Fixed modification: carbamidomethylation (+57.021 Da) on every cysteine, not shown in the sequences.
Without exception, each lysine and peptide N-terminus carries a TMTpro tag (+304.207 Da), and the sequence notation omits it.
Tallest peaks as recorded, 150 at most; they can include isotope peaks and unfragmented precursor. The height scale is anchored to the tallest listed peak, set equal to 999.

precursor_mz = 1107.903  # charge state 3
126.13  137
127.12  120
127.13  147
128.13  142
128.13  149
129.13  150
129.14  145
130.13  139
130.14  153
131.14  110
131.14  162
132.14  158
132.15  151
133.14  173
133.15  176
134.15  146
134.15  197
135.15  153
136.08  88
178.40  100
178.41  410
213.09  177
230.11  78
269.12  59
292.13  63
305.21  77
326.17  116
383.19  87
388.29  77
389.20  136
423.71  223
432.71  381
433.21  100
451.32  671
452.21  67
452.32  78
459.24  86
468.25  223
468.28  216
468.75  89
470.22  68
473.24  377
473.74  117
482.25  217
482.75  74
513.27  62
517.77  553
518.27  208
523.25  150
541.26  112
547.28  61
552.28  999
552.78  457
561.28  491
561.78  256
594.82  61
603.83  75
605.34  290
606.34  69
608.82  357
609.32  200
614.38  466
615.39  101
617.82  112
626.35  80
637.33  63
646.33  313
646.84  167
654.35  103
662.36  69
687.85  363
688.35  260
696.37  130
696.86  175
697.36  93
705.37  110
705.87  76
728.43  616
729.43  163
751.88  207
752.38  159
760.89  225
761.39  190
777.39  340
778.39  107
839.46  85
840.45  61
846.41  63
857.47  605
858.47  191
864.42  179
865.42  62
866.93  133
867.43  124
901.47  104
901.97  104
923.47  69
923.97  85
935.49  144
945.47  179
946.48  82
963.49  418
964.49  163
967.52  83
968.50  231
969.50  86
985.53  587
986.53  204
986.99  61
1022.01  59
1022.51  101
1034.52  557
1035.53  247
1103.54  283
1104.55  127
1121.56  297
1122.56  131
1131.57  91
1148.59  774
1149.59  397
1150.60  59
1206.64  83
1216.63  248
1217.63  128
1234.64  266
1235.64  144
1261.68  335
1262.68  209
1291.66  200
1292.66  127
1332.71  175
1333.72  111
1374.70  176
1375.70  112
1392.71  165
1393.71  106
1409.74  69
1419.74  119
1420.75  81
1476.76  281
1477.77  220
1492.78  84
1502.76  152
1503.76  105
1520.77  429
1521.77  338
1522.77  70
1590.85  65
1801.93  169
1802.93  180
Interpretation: YHGDSVASLGTQPDLGSALYQENYK (confident)
Modifications: only the fixed ones | Chemical formula: C135[13C]14H227N33[15N]4O48 | Monoisotopic mass: 3320.6810 Da | Matched intensity: 92% | Backbone bonds with an ion: 23 of 24 | Source protein: Methylcrotonoyl-CoA carboxylase beta chain, mitochondrial (MCCC2, Q9HCC0) | Specificity: one end was not made by the enzyme
Interpreted peaks:
126.13,reporter
127.12,reporter
127.13,reporter
128.13,reporter
128.13,reporter
129.13,reporter
129.14,reporter
130.13,reporter
130.14,reporter
131.14,reporter
131.14,reporter
132.14,reporter
132.15,reporter
133.14,reporter
133.15,reporter
134.15,reporter
134.15,reporter
135.15,reporter
136.08,imm. Y
213.09,int PD
230.11,int TQ
292.13,int YQ
305.21,intact tag
326.17,int PDL
383.19,int PDLG
389.20,b4++
423.71,b5-H2O++
432.71,b5++
433.21,b5++ isotope
451.32,y1
452.32,y1 isotope
468.28,b1
470.22,int PDLGS
473.24,b6-H2O++
473.74,b6-H2O++ isotope
482.25,b6++
482.75,b6++ isotope
517.77,b7++
518.27,b7++ isotope
541.26,int PDLGSA
552.28,b8-H2O++
552.78,b8-H2O++ isotope
561.28,b8++
561.78,b8++ isotope
605.34,b2
606.34,b2 isotope
608.82,b9-H2O++
609.32,b9-H2O++ isotope
614.38,y2
615.39,y2 isotope
617.82,b9++
637.33,b10-H2O++
646.33,b10++
646.84,b10++ isotope
662.36,b3
687.85,b11-H2O++
688.35,b11-H2O++ isotope
696.86,b11++
697.36,b11++ isotope
728.43,y3
729.43,y3 isotope
751.88,b12-H2O++
752.38,b12-H2O++ isotope
760.89,b12++
761.39,b12++ isotope
777.39,b4
778.39,b4 isotope
839.46,y4-H2O
846.41,b5-H2O
857.47,y4
858.47,y4 isotope
864.42,b5
865.42,b5 isotope
866.93,b14++
867.43,b14++ isotope
901.47,y13++
901.97,y13++ isotope
923.47,b15++
923.97,b15++ isotope
935.49,a6
945.47,b6-H2O
946.48,b6-H2O isotope
963.49,b6
964.49,b6 isotope
967.52,y5-H2O
968.50,y5-NH3
969.50,y5-NH3 isotope
985.53,y5
986.53,y5 isotope
1022.01,b18-H2O++
1022.51,b18-NH3++
1034.52,b7
1035.53,b7 isotope
1103.54,b8-H2O
1104.55,b8-H2O isotope
1121.56,b8
1122.56,b8 isotope
1131.57,y6-NH3
1148.59,y6
1149.59,y6 isotope
1150.60,y6 2nd isotope
1206.64,a9
1216.63,b9-H2O
1217.63,b9-H2O isotope
1234.64,b9
1235.64,b9 isotope
1261.68,y7
1262.68,y7 isotope
1291.66,b10
1292.66,b10 isotope
1332.71,y8
1333.72,y8 isotope
1374.70,b11-H2O
1375.70,b11-H2O isotope
1392.71,b11
1393.71,b11 isotope
1419.74,y9
1420.75,y9 isotope
1476.76,y10
1477.77,y10 isotope
1492.78,a12
1502.76,b12-H2O
1503.76,b12-H2O isotope
1520.77,b12
1521.77,b12 isotope
1522.77,b12 2nd isotope
1801.93,y13
1802.93,y13 isotope

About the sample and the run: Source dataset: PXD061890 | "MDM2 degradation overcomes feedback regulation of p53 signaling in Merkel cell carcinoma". Sample origin: Homo sapiens. Digestion of the proteins employed trypsin. Measured on Orbitrap Fusion Lumos (HCD).